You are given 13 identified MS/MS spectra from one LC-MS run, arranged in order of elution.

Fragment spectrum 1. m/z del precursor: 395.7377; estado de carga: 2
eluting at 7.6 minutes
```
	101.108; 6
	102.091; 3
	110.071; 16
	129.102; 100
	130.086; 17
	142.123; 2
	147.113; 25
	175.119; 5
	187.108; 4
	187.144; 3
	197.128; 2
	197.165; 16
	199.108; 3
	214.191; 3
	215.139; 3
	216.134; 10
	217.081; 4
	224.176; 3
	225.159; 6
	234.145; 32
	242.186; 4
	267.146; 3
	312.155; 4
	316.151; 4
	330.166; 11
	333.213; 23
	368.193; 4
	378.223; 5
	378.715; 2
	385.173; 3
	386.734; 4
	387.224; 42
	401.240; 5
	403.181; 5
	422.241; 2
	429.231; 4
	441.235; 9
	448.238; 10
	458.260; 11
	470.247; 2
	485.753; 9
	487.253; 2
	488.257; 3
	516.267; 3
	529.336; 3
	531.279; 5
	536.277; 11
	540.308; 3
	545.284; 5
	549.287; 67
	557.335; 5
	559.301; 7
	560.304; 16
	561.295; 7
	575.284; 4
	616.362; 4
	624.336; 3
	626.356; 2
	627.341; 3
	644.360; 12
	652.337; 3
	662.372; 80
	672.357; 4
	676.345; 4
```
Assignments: y1-H2O 129.102; y6 662.372; y5 549.287; precursor-NH3++ 387.224; y2 234.145; y1 147.113; y3 333.213; y1-NH3 130.086; b6 644.360; internal LTD 330.166; b4 458.260; y2-H2O 216.134; y4 448.238; b4-NH3 441.235; a1 101.108; b2-NH3 225.159; internal TDVS 403.181; y5-H2O 531.279; internal LTD-H2O 312.155; internal LTDV 429.231; b2 242.186; precursor-H2O++ 386.734; internal TDV 316.151; internal VS 187.108; internal TD 217.081; a6 616.362; internal LT-CO 187.144; b6-NH3 627.341; b2-H2O 224.176; a2 214.191; internal LT 215.139; b6-H2O 626.356; internal LT-H2O 197.128
Best candidate: KLTDVSK
Probability: 99%
Mods: none
Error: +1.6 ppm
Cleavages seen: 6 of 6
From protein: GDP-L-fucose synthase (fcl, B2URI8)
Observed mass: 789.461 Da
Residues the ladder does not order: none

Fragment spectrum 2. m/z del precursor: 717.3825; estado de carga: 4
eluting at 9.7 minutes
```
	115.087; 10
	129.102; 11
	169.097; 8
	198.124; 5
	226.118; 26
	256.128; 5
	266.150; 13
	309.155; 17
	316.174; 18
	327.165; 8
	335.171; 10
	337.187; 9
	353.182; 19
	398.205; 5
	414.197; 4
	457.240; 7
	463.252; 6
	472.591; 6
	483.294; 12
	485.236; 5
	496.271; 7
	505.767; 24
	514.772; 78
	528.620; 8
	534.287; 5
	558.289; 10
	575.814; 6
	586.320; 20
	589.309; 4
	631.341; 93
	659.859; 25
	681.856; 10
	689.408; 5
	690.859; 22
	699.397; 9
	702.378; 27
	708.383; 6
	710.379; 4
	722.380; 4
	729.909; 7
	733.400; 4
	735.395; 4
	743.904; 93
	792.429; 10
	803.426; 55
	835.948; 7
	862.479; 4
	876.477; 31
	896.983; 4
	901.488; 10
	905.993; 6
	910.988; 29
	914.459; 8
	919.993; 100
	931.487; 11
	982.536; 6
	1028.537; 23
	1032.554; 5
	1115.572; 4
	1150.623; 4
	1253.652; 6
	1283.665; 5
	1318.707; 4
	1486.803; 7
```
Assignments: b19++ 919.993; y7 631.341; b15++ 743.904; y11++ 514.772; y9 803.426; b18++ 876.477; b19-H2O++ 910.988; y8 702.378; internal PQ 226.118; b13++ 659.859; y11-H2O++ 505.767; y11 1028.537; y15++ 690.859; b5 586.320; internal PPAS 353.182; y7++ 316.174; internal PQT-H2O 309.155; internal PAP 266.150; y10 931.487; b2++ 129.102; y15-H2O++ 681.856; b16++ 792.429; y12++ 558.289; internal PAPA 337.187; internal PQT 327.165; y10-NH3 914.459; internal AP 169.097; b16+++ 528.620; b15 1486.803; b15+++ 496.271; y10-H2O++ 457.240; b14++ 708.383; b11++ 575.814; y5 463.252; b14+++ 472.591; b9 982.536; internal PAS 256.128; internal PQ-CO 198.124; internal PQTA 398.205; y6 534.287; y14 1283.665; internal PASSAA 485.236; b21++ 1032.554; internal SPQT 414.197; b15-NH3++ 735.395; b22+++ 722.380; y12 1115.572; b11 1150.623; b13 1318.707
Best candidate: KKEEAPGNKPAPAPAPPASPQTAPASSAAK
Probability: 99%
Mods: none
Error: +0.8 ppm
Cleavages seen: 16 of 29
From protein: Uncharacterized protein (Amuc_0364, B2UMZ7)
Observed mass: 2865.501 Da
Residues the ladder does not order: E3-A5, P6-K9, P10-A11, P12-A13, P17-A18, S26-K30

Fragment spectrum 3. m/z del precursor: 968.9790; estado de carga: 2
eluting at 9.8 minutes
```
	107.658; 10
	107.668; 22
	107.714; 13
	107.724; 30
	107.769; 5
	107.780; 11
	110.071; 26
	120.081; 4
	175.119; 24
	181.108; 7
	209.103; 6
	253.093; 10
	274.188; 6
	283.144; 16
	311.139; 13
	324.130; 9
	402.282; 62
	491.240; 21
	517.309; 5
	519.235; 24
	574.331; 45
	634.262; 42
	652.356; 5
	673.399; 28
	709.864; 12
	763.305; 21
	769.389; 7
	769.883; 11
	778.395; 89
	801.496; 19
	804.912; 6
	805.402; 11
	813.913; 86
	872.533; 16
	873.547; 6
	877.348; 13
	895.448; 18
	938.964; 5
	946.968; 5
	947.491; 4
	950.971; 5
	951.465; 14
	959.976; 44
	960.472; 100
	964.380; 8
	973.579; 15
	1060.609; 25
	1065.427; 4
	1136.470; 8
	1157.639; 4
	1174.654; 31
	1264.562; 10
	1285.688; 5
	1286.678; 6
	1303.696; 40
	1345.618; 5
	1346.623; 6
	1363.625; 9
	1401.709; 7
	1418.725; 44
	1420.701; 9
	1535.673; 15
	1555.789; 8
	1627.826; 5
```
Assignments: precursor-NH3++ 960.472; y14++ 778.395; y15++ 813.913; y3 402.282; y5 574.331; precursor-H2O++ 959.976; y13 1418.725; b5 634.262; y12 1303.696; y11 1174.654; y6 673.399; H immonium 110.071; y10 1060.609; b4 519.235; y1 175.119; b6 763.305; a4 491.240; y7 801.496; y16++ 895.448; y8 872.533; a2 283.144; y9 973.579; b14 1535.673; b7 877.348; b2 311.139; y13++ 709.864; y15-NH3++ 805.402; y14-NH3++ 769.883; b11 1264.562; internal HD 253.093; b12 1363.625; internal AHD 324.130; b10 1136.470; b8 964.380; y14 1555.789; y14-H2O++ 769.389; internal AH-CO 181.108; y13-NH3 1401.709; y2 274.188; y15-H2O++ 804.912; b12-H2O isotope 1346.623; y12-NH3 1286.678; internal AH 209.103; b12-H2O 1345.618; y12++ 652.356; y12-H2O 1285.688; y4 517.309; b9 1065.427; F immonium 120.081
Best candidate: FYAHDENSTAKVGDKVR
Probability: 99%
Mods: none
Error: -0.2 ppm
Cleavages seen: 16 of 16
From protein: Small ribosomal subunit protein uS17 (rpsQ, B2UMT0)
Observed mass: 1935.943 Da
Residues the ladder does not order: none

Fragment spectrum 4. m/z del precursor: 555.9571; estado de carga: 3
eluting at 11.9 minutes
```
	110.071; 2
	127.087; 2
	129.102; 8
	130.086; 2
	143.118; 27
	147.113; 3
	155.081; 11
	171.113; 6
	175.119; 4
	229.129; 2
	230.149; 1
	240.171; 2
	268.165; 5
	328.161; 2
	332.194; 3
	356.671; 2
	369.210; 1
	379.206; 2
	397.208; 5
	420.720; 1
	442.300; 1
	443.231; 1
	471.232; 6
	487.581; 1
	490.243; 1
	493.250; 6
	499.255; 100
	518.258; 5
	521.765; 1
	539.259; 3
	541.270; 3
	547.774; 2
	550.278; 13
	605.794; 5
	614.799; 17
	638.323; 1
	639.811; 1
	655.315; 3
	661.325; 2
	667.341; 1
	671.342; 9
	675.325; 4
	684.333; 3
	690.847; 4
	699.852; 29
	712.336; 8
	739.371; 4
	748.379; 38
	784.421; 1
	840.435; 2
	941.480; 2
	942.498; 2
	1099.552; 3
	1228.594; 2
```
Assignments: y16+++ 499.255; y16++ 748.379; y15++ 699.852; a2 143.118; y13++ 614.799; y12++ 550.278; internal PG 155.081; y14++ 671.342; y8 712.336; y1-H2O 129.102; b2 171.113; y6 518.258; internal PGIE 397.208; y13-H2O++ 605.794; b3 268.165; y16-H2O++ 739.371; y15-H2O++ 690.847; y12 1099.552; y4 332.194; y7 655.315; y12-H2O++ 541.270; y1 147.113; y1-NH3 130.086; y13 1228.594; y8++ 356.671; H immonium 110.071; y10 941.480; internal PG-CO 127.087; y7++ 328.161; a3 240.171; y9 840.435; y11++ 521.765; internal TK 230.149; y9++ 420.720
Best candidate: GIPGIEGTTKGHGEGGAK
Probability: 99%
Mods: none
Error: +0.8 ppm
Cleavages seen: 13 of 17
From protein: Transketolase (Amuc_0530, B2UNZ8)
Observed mass: 1664.849 Da
Residues the ladder does not order: G1-I2, G13-E14, G15-A17

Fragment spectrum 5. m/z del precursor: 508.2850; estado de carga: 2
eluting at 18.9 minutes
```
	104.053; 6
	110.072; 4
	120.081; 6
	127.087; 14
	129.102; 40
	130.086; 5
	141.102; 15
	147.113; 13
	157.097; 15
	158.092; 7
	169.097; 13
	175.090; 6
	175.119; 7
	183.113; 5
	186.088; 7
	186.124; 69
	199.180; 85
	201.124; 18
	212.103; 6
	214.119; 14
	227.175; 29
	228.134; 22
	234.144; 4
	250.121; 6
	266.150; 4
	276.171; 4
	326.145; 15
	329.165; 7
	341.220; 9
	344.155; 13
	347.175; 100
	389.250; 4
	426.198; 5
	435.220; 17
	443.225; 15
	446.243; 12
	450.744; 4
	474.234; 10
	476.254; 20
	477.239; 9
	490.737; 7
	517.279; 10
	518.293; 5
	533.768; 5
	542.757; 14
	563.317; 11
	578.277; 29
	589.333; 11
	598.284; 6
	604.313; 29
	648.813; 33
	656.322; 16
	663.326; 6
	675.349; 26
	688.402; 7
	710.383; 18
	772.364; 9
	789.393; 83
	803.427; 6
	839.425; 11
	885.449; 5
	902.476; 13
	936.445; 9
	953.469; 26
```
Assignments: y3 347.175; a2 199.180; y8 789.393; y1-H2O 129.102; b2 227.175; y6 604.313; y7 675.349; internal LN 228.134; y9-NH3++ 443.225; y9 902.476; y1 147.113; internal NASA 344.155; y4 446.243; y5 517.279; y8-NH3 772.364; b3 341.220; internal NA 186.088; internal NA-CO 158.092; y3-H2O 329.165; y2 250.121; y1-NH3 130.086; y9-NH3 885.449
Best candidate: LLNASAVPCK
Probability: 99%
Mods: none
Error: +2.2 ppm
Cleavages seen: 9 of 9
From protein: Tubulin/FtsZ GTPase (Amuc_0152, B2ULV2)
Observed mass: 1014.555 Da
Residues the ladder does not order: none
Likely interfering peptide: NPDVAELTR [z=2] - y1 175.119; b2 212.103; y3 389.250; b4 426.198; y4 518.293; y5 589.333; y6 688.402; y7 803.427

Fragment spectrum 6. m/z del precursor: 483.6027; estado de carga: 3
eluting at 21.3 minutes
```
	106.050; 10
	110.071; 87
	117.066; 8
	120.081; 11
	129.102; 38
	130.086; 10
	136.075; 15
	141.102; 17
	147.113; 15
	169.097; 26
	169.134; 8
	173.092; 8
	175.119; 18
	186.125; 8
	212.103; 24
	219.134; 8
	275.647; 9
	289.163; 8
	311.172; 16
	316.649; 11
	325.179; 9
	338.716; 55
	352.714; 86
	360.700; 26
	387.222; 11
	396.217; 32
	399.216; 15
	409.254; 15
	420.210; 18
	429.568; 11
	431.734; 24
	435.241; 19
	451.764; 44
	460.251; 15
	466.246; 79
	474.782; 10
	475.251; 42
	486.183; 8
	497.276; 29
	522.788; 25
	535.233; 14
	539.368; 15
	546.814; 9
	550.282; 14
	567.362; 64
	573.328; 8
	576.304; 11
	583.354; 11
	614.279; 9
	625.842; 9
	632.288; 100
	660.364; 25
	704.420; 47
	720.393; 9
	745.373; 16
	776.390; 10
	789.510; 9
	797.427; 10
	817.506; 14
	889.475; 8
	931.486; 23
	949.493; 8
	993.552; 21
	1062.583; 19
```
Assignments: H immonium 110.071; b10-H2O++ 466.246; b10++ 475.251; b8++ 396.217; b7++ 360.700; b11-H2O++ 522.788; b9++ 431.734; b10-H2O 931.486; b11 1062.583; b5 550.282; y4 387.222; y1 106.050; b7 720.393; b6++ 325.179; b5++ 275.647; y2 219.134; b10 949.493
Best candidate: RHGQAVAAASLPALS
Probability: 95%
Mods: none
Error: -2.3 ppm
Cleavages seen: 9 of 14
From protein: ROK family protein (Amuc_0590, B2UPF0)
Observed mass: 1447.786 Da
Residues the ladder does not order: R1-A5, P12-A13
Likely interfering peptide: PRLSIHLPDGSEK [z=3] - y1 147.113; y4 420.210; y5 535.233; b5 567.362; y6 632.288; b6 704.420; y7 745.373; b7 817.506

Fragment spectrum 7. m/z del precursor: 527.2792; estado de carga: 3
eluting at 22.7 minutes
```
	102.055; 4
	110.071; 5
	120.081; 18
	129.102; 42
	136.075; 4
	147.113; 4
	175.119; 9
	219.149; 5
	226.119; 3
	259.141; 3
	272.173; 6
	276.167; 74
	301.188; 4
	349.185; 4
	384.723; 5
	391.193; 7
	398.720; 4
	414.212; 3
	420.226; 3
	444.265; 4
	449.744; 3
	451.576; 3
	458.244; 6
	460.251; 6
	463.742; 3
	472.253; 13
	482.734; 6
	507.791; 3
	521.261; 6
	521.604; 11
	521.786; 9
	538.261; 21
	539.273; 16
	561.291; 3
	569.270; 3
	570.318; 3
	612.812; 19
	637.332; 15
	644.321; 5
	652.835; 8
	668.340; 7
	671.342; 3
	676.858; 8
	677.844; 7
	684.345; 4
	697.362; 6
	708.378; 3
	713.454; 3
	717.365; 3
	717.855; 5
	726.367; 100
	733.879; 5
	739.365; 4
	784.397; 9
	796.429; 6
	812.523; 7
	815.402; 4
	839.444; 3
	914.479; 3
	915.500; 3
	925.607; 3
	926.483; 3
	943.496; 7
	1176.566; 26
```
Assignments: y12++ 726.367; y2 276.167; y4 538.261; F immonium 120.081; y5 637.332; b8++ 472.253; precursor-NH3+++ 521.604; y1 175.119; y6 784.397; b9++ 521.786; b11++ 652.835; b8 943.496; y11++ 677.844; internal PERGEV 668.340; y3 391.193; b7 796.429; b6 697.362; b11-NH3++ 644.321; y12-NH3++ 717.855; b7++ 398.720; b6++ 349.185; E immonium 102.055; y2-NH3 259.141; a8 915.500; internal PERGE 569.270; y12-H2O++ 717.365; b8-NH3++ 463.742
Best candidate: KPERGEVFVFDTR
Probability: 99%
Mods: none
Error: +0.2 ppm
Cleavages seen: 9 of 12
From protein: Signal peptidase I (Amuc_1465, B2UL14)
Observed mass: 1578.816 Da
Residues the ladder does not order: E3-E6

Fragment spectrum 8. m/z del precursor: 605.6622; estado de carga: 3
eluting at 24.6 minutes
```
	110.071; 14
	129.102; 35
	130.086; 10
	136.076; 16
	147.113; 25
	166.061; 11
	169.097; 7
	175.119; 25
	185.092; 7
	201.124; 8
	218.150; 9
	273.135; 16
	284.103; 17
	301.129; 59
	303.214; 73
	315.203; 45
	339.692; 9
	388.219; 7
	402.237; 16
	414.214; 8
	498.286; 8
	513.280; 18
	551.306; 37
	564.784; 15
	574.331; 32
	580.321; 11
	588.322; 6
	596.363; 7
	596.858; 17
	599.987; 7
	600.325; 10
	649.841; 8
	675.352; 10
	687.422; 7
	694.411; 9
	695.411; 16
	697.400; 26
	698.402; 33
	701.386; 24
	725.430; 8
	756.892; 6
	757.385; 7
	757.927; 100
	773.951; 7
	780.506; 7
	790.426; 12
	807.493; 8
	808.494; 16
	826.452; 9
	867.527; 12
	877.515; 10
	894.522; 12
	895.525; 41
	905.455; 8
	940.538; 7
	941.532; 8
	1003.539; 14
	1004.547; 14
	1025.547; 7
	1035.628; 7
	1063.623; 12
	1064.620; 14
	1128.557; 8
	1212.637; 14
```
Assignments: y14++ 757.927; y2 303.214; b2 301.129; y15+++ 551.306; y5 574.331; y1 175.119; y13++ 701.386; b4 513.280; Y immonium 136.076; a2 273.135; b10++ 564.784; H immonium 110.071; y7 790.426; precursor-NH3+++ isotope 600.325; y15++ 826.452; b10 1128.557; b3 414.214; y8 905.455; b12++ 649.841; b9 1025.547; precursor-NH3+++ 599.987; y6 687.422; b14++ 756.892
Best candidate: YHIVRGALDCLGVDKR
Probability: 99%
Mods: none
Error: +1.5 ppm
Cleavages seen: 11 of 15
From protein: Small ribosomal subunit protein uS12 (rpsL, B2UMU4)
Observed mass: 1813.965 Da
Residues the ladder does not order: R5-L8, V13-D14
Likely interfering peptide: RLPMPVLSPAK [z=2] - y1 147.113; y2 218.150; y3 315.203; y4 402.237; b4 498.286; b6 694.411; b7 807.493; b8 894.522

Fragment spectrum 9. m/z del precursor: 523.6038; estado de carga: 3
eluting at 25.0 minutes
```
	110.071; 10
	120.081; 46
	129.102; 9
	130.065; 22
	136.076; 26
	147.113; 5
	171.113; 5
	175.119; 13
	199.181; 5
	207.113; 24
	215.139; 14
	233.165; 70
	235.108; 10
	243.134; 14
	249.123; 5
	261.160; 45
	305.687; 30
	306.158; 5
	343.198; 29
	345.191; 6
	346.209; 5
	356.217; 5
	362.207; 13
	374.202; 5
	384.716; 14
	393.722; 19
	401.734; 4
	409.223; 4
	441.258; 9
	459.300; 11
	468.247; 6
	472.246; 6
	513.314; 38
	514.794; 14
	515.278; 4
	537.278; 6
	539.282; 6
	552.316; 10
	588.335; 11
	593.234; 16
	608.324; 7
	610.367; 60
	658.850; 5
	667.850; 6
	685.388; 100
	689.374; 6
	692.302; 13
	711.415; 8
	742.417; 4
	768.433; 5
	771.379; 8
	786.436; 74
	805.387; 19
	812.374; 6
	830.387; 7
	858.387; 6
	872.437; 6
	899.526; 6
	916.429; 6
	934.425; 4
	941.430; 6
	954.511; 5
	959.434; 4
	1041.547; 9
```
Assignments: y5 610.367; y4 513.314; y5++ 305.687; Y immonium 136.076; a2 207.113; y1 175.119; H immonium 110.071; b2 235.108; y9 1041.547; y6 711.415; b8 858.387; b9-H2O 941.430; y12++ 667.850; y8 954.511; y12-H2O++ 658.850; b9 959.434
Best candidate: AYVGHSGWTPPQLR
Probability: 99%
Mods: none
Error: +0.0 ppm
Cleavages seen: 7 of 13
From protein: YqgE/AlgH family protein (Amuc_1764, B2UMM6)
Observed mass: 1567.790 Da
Residues the ladder does not order: A1-Y2, V3-H5, G7-W8, P11-L13
Likely interfering peptide: FLTPELQAK [z=2] - y1 147.113; b2 261.160; y3 346.209; b3 362.207; y5 588.335; y6 685.388; y7 786.436

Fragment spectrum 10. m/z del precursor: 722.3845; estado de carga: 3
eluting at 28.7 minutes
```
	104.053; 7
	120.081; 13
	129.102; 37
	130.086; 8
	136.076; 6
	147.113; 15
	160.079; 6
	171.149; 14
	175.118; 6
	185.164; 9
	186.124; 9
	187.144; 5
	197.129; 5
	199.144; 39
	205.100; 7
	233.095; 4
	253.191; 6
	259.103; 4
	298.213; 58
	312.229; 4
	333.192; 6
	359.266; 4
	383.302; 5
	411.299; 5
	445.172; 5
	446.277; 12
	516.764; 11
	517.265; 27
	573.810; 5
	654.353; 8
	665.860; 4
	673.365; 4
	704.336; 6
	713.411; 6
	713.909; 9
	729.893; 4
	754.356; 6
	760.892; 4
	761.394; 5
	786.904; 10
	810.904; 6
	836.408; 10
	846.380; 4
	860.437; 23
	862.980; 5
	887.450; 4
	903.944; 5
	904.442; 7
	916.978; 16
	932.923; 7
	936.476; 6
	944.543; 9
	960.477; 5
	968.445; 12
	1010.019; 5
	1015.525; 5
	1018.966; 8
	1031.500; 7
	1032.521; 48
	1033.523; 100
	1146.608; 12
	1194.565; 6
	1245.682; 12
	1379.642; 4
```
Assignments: y1-H2O 129.102; y15++ 860.437; y16++ 916.978; y1 147.113; F immonium 120.081; b4 446.277; y14++ 786.904; y17+++ 654.353; y1-NH3 130.086; b16++ isotope 904.442; b2 205.100; b3 333.192; b17++ 960.477; b16++ 903.944; b18++ 1010.019; y18+++ 673.365; y3 359.266
Best candidate: FGKLFNEAQESLNRGDLVK
Probability: 90%
Mods: none
Error: +1.8 ppm
Cleavages seen: 8 of 18
From protein: Serine/threonine protein kinase (Amuc_0589, B2UPE9)
Observed mass: 2164.132 Da
Residues the ladder does not order: N6-D16

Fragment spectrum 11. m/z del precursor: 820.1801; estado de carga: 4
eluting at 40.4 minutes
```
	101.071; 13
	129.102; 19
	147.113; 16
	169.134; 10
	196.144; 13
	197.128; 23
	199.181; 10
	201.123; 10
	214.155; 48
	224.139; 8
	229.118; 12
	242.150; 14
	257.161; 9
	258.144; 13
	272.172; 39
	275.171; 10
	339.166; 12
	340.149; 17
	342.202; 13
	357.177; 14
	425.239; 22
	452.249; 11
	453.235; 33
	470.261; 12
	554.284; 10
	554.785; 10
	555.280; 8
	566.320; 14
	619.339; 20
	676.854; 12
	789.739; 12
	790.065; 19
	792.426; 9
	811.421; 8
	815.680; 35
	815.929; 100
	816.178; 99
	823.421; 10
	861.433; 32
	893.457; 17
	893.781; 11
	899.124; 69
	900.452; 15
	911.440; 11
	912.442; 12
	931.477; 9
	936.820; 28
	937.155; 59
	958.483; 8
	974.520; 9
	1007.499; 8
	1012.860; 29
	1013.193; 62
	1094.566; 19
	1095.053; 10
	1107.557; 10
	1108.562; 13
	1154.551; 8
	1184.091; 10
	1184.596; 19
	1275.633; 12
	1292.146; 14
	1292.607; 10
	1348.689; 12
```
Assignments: precursor-NH3++++ 815.929; precursor-NH3++++ isotope 816.178; y23+++ 899.124; y26+++ isotope 1013.193; y24+++ isotope 937.155; a2 214.155; precursor-H2O++++ 815.680; b4-NH3 453.235; y22+++ 861.433; y26+++ 1012.860; y24+++ 936.820; internal PV 197.128; y10++ 619.339; y1-H2O 129.102; y20++ isotope 1184.596; b3-NH3 340.149; y1 147.113; b2 242.150; b3 357.177; b5-NH3 566.320; internal IDL 342.202; y2-NH3 258.144; a1 101.071; y11++ 676.854; internal ID 229.118; b3-H2O 339.166; b4 470.261; y20+++ 789.739; b4-H2O 452.249; internal PV-CO 169.134; internal SI 201.123; y20++ 1184.091; y2 275.171; y21+++ 823.421; y25+++ 974.520; y2-H2O 257.161; b2-H2O 224.139
Best candidate: QIDLIINTPVDRTSMIDDSFIRMQSIQK
Probability: 90%
Mods: none
Error: +2.0 ppm
Cleavages seen: 11 of 27
Observed mass: 3276.691 Da
Residues the ladder does not order: Q1-I2, P9-D17, S19-I26

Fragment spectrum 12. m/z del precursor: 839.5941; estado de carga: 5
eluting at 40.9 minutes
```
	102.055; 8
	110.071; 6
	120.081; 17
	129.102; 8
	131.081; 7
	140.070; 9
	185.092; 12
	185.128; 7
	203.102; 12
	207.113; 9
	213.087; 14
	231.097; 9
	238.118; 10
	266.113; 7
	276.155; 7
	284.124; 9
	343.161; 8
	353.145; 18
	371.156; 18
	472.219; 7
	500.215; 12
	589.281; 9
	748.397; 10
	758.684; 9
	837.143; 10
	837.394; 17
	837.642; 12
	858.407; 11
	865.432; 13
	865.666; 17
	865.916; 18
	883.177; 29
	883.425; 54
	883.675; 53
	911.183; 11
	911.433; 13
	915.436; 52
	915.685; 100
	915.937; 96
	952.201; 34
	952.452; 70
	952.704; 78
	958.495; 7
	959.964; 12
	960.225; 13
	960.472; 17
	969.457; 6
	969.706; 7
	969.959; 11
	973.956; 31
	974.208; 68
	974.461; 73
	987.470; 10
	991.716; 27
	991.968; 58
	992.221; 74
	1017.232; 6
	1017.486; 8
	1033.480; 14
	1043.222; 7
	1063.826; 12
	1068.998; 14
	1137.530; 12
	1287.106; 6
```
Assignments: b18-NH3++ 952.452; b4-H2O 371.156; F immonium 120.081; y18++ 1068.998; b2-H2O 213.087; y17++ 1033.480; y28+++ 1063.826; y19++ 1137.530; y3++ 203.102; y22+++ 858.407; b27+++ 987.470; y19+++ 758.684; b3-H2O 284.124; y5 589.281; b2 231.097; y1-H2O 129.102; a1 102.055; y2 276.155; y22++ 1287.106; H immonium 110.071
Best candidate: ETASFEALRPSSDMVGLEHAFNLATRENEEWSPSEEK
Probability: 90%
Mods: none
Error: +1.4 ppm
Cleavages seen: 10 of 36
From protein: 30S ribosomal protein S1 (Amuc_0247, B2UME1)
Observed mass: 4192.934 Da
Residues the ladder does not order: E1-T2, A3-R9, P10-V15, G16-E18, F21-E27, N28-S32, P33-S34, E36-K37

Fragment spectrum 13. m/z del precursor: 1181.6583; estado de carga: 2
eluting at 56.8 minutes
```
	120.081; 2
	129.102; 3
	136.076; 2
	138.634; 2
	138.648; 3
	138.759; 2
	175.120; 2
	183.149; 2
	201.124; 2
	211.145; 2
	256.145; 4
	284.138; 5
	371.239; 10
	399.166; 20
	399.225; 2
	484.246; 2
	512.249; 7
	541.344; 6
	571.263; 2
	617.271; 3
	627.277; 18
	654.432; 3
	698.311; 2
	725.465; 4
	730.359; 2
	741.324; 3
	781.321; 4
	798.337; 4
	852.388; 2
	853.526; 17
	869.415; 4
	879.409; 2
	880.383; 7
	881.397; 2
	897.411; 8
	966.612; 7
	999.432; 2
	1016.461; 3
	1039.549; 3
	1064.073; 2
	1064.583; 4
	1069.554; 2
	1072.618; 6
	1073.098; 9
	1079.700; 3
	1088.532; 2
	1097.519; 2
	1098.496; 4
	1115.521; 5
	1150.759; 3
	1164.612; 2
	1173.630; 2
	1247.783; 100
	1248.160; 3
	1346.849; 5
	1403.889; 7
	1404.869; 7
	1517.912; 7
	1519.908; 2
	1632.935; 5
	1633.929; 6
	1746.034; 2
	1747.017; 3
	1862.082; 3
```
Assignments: y13 1247.783; internal PWD 399.166; internal PWDLD 627.277; y9 853.526; y3 371.239; y16 1517.912; y10 966.612; internal PWDL 512.249; y15 1403.889; y17 isotope 1633.929; y21++ 1072.618; y5 541.344; b10 1115.521; internal PW 284.138; y17 1632.935; y14 1346.849; internal PW-CO 256.145; y7 725.465; b10-NH3 1098.496; y21-NH3++ isotope 1064.583; y6 654.432; y11 1079.700; internal PWDLDN 741.324; b9 1016.461; b5 617.271; b10-H2O 1097.519; b6 730.359; y21-NH3++ 1064.073; F immonium 120.081; b9-NH3 999.432; internal LP 211.145; y1 175.120; internal LP-CO 183.149; y18 1746.034
Best candidate: FAPWDLDNGVPALIGAALGLPVR
Probability: 90%
Mods: none
Error: +7.4 ppm
Cleavages seen: 15 of 22
From protein: Agmatine deiminase (Amuc_0117, B2ULR8)
Observed mass: 2361.302 Da
Residues the ladder does not order: F1-A2, P3-D5, P11-A12, G15-A16, G19-L20, P21-V22

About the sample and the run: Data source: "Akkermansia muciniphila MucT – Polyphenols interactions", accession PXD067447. Sample species: Akkermansia muciniphila ATCC BAA-835. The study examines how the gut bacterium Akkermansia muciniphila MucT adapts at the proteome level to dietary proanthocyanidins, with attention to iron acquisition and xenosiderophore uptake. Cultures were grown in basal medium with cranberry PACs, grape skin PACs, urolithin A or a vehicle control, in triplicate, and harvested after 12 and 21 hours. Experimental condition: strain: MucT (ATCC BAA-835); material: cells; medium: basal medium; treatment: vehicle control; time: 12 h. The peptides come from proteins digested with trypsin. The peptide ions were fragmented by HCD; the mass spectrometer was Orbitrap Exploris 480.